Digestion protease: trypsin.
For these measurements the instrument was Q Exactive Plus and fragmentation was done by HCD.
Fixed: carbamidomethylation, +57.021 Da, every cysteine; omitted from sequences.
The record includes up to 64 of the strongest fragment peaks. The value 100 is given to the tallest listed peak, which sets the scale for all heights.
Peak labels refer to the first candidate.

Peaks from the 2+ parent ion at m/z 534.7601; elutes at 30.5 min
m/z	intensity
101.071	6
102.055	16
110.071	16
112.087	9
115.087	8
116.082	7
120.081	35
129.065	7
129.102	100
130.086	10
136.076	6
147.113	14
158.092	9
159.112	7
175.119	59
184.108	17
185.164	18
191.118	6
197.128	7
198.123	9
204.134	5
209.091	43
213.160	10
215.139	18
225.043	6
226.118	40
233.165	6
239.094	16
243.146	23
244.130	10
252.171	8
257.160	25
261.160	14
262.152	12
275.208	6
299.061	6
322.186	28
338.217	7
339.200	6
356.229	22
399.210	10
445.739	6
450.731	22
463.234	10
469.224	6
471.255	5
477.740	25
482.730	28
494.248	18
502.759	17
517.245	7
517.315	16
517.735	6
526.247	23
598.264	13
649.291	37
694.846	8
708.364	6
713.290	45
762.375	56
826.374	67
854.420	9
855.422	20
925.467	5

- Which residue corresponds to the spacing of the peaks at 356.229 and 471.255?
  Measured gap 115.026 versus residue mass 115.027: a match to aspartate (D).

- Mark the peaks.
  * 102.055 = Imm-E
* 112.087 = Imm-R-NH3
* 120.081 = Imm-F
* 158.092 = y1-NH3
* 175.119 = y1
* 226.118 = b2-NH3
* 243.146 = b2
* 322.186 = y2
* 338.217 = b3-H2O
* 339.200 = b3-NH3
* 356.229 = b3
* 445.739 = y7-CH4SO++
* 469.224 = y7-NH3++
* 471.255 = b4
* 477.740 = y7++
* 502.759 = precursor-CH4SO++
* 526.247 = precursor-NH3++
* 598.264 = y4
* 649.291 = y5-CH4SO
* 713.290 = y5
* 762.375 = y6-CH4SO
* 826.374 = y6

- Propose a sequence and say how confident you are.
  NKLDM[+15.9949]EFR, 0.95

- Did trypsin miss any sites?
  The count is 1, after K2.

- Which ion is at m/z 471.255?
  m/z 471.255 = b4; the first 4 residues (NKLD), charge 1+.